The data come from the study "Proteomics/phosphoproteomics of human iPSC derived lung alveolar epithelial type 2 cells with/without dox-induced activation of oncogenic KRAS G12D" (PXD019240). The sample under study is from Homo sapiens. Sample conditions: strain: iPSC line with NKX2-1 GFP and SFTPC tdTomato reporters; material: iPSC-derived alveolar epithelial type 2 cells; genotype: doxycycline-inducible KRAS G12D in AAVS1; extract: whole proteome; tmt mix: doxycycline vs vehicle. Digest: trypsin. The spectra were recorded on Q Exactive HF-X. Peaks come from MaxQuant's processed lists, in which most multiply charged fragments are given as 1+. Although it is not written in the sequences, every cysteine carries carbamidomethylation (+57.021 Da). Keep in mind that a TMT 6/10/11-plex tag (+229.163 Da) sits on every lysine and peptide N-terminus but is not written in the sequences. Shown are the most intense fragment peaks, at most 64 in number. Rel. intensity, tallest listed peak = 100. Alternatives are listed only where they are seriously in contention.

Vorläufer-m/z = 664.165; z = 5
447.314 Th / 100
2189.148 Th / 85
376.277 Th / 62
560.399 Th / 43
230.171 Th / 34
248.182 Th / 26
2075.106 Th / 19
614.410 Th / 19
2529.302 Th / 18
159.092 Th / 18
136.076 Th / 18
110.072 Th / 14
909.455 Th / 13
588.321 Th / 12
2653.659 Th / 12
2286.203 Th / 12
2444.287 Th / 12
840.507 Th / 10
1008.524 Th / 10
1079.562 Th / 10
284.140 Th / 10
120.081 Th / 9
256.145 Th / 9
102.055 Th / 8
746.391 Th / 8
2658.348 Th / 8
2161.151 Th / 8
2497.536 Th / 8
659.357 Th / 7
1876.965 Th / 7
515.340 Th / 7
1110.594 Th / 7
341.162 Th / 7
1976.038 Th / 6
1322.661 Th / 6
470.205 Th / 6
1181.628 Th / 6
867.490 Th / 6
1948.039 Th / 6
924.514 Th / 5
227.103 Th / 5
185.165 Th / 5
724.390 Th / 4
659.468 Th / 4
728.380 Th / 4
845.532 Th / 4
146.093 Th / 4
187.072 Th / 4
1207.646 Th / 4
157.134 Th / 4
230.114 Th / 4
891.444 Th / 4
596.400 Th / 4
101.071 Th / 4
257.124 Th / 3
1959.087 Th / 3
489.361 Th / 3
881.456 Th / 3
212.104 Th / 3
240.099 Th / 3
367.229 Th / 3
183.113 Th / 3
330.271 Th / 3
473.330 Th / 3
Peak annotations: [(376.28, "y1 +K"), (447.31, "y2 +A"), (560.40, "y3 +L"), (659.47, "y4 +V"), (845.53, "y6 +GE"), (1876.97, "b13"), (1976.04, "b14 +V"), (659.36, "b14+++"), (2075.11, "b15 +V"), (2189.15, "b16 +N"), (2286.20, "b17 +P"), (2529.30, "b19 +WG"), (2658.35, "b20 +E"), (1948.04, "a14"), (2161.15, "a16"), (187.07, "int GE"), (212.10, "int NP"), (256.15, "int PW-CO"), (284.14, "int PW"), (341.16, "int PWG"), (470.21, "int PWGE"), (102.06, "imm. E"), (110.07, "imm. H"), (136.08, "imm. Y"), (159.09, "imm. W"), (230.17, "cleaved tag")]
Proposed sequence: DDKASYVAWGHSTVVNPWGEVLAK
Probability correct: 90%
Modifications: only the fixed ones; Theoretical neutral mass: 3315.7860 Da; Explained intensity: 67%; Protein: Omega-amidase NIT2 (NIT2, Q9NQR4); Protein positions: 211-234; Residues the ladder does not order: D1-T13